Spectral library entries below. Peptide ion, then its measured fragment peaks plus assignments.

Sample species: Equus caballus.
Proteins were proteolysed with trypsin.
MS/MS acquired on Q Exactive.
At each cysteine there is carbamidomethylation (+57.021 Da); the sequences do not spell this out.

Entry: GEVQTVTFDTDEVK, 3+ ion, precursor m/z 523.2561
101.072 12 Imm-Q
102.055 18 Imm-E
103.055 6
117.103 7
120.081 100 Imm-F
124.040 7
129.103 17 y1-18
130.086 12 y1-17
141.066 21
147.113 20 y1
159.077 36 a2
171.076 4
173.129 14 internal TV-28
177.102 3
183.113 16 internal TV-18
187.072 36 b2
195.076 3
199.072 5 internal DT-18
201.124 11 internal TV
211.108 10
212.103 11
213.087 4
217.082 15 internal DT
221.129 24 internal TF-28
228.135 18 internal VQ
235.108 5 internal FD-28
240.134 4
241.118 3
245.077 16 internal DE
246.181 17 y2
249.123 6 internal TF
263.103 7 internal FD
270.109 4
284.160 3 internal TVT-18
286.140 12 b3
288.119 4
294.145 4
302.171 5 internal TVT
311.172 12 internal VQT-18
314.098 7 internal DTD-18
326.135 3
329.182 5 internal VQT
332.110 7 internal DTD
346.125 10 internal TDE
357.213 9 y3-18
364.151 5 internal TFD
369.177 6
375.224 6 y3
387.188 3
433.157 3
443.141 5
461.151 11 internal DTDE
477.231 3
490.251 7 y4
497.236 5 b5-18
515.247 6 b5
515.282 5
590.316 3
591.299 20 y5
608.221 3
688.313 4 y6-18
706.326 23 y6
853.394 12 y7
954.440 9 y8
Confidence: very high

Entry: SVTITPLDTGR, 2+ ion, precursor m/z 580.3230
101.071 16
110.072 14
112.087 12 Imm-R-17
115.087 9
116.071 9
120.081 23
127.087 34
129.066 19
129.102 39
136.076 14
141.066 9
141.102 11
143.118 24
152.034 6
155.082 53
158.093 16 y1-17
159.113 100 a2
169.061 26
171.077 27
175.119 39 y1
183.149 8
185.092 9
186.088 49
186.124 10
187.108 45 b2
187.144 46
215.139 28
226.118 11
228.134 10
242.150 9
244.166 6
269.125 6
270.145 40 b3-18
276.947 5
288.155 32 b3
311.172 9
316.187 9 internal TIT
326.170 6 internal PLD
333.188 47 y3
361.183 33
383.231 9 b4-18
414.235 71
429.246 11
446.605 7
448.215 14 y4
561.300 13 y5
618.325 11
658.352 79 y6
715.374 13
749.365 27
753.422 24
759.399 44 y7
850.478 38
872.481 16 y8
907.496 11
973.535 20 y9
976.486 9
Confidence: very high